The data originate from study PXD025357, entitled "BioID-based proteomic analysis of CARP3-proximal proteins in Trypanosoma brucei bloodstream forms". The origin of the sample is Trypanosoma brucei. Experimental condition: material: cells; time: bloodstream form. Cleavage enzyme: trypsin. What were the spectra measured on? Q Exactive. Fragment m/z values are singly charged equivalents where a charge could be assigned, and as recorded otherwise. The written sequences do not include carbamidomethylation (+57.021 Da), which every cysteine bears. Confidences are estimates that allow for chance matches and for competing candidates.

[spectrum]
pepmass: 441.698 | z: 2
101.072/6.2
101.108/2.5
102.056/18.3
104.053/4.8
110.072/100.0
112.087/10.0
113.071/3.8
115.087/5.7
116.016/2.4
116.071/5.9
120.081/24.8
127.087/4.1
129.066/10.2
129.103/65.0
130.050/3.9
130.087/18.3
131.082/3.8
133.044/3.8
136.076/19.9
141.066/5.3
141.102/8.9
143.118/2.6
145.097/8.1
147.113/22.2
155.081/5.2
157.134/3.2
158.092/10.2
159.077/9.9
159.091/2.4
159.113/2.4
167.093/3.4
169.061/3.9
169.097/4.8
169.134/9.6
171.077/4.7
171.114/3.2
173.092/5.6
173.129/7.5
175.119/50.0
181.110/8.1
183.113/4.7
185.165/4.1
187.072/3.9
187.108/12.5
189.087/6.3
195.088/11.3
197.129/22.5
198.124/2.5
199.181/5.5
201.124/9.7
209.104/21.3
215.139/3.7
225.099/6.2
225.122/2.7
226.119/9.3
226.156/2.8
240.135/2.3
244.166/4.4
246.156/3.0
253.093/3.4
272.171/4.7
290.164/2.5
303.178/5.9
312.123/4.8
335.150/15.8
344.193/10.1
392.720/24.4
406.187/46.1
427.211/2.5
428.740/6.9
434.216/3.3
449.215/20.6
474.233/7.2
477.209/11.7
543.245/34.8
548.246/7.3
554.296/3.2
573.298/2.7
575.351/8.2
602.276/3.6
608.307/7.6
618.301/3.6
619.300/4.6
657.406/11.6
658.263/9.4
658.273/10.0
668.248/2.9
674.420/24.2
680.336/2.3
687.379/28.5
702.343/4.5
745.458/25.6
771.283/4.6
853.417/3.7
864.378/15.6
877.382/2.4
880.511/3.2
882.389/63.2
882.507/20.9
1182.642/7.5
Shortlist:
1. (pyro)-QIDHACR	probable
2. (pyro)-QLDHACR	outside chance
Leucine and isoleucine cannot be told apart here.
Modified residues: cyclisation to pyroglutamate on the N-terminus; Chemical formula: C35H55N13O12S; Calculated mass: 881.3814 Da; Matched intensity: 37%; Bond coverage: 5 of 6; Order not shown by the fragments: Q1-I2
Fragment ions (best match): imm Q at 101.072 | imm H at 110.072 | imm R-NH3 at 112.087 | imm C(cam) at 133.044 | y(1)-NH3 at 158.092 | y(1) at 175.119 | a(2) at 197.129 | b(2) at 225.122 | y(2) at 335.150 | y(3) at 406.187 | a(4) at 449.215 | b(4) at 477.209 | y(4) at 543.245 | b(5) at 548.246 | y(5) at 658.273 | parent at 882.389